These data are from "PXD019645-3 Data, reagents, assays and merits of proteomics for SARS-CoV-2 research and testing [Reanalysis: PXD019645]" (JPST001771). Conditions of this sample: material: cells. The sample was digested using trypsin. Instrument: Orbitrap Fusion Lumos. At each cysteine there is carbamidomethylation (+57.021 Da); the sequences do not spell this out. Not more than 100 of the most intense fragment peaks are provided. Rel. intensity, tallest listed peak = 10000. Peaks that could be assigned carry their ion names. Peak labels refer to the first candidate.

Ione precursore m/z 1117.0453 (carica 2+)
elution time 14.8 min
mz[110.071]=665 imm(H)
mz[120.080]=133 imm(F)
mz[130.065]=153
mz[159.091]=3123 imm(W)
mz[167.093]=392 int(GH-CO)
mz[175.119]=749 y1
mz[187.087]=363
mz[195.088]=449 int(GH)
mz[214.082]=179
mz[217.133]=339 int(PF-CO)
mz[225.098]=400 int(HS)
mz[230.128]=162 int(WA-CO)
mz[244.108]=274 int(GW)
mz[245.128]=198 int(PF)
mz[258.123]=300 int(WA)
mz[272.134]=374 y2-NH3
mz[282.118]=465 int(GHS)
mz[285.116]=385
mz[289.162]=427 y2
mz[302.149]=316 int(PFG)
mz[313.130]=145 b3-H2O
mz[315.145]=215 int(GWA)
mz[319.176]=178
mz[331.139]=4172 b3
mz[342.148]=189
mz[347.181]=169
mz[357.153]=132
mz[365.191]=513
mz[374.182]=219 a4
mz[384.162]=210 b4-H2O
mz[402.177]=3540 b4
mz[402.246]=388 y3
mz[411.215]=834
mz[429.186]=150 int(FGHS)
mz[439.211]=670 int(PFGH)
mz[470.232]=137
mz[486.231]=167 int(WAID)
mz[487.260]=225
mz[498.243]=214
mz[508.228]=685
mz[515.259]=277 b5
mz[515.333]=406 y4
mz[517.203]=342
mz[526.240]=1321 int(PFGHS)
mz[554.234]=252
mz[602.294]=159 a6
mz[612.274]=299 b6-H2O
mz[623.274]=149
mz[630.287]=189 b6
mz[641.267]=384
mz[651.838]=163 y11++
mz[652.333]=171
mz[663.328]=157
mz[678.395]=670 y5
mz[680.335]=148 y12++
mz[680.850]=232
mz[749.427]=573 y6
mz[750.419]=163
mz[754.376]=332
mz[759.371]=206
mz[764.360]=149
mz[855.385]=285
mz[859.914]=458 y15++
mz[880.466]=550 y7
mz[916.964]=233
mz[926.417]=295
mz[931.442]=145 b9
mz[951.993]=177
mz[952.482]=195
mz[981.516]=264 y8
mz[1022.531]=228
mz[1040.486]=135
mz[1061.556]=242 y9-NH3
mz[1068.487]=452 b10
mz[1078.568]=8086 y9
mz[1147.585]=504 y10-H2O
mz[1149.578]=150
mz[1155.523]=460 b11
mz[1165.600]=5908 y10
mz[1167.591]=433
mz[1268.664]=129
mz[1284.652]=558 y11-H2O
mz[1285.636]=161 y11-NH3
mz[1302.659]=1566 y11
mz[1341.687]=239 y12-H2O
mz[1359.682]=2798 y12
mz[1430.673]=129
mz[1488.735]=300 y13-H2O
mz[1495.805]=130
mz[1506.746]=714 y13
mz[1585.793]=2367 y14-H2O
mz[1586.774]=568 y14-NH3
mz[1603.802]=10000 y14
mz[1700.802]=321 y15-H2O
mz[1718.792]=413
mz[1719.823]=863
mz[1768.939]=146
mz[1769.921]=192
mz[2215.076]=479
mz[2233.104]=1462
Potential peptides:
* SGWAIDPFGHSPTMAYLLNR (prob. 99%)
PTMs: none
Formula: C102H149N27O28S
Error: -1.1 ppm
Intensity explained: 82%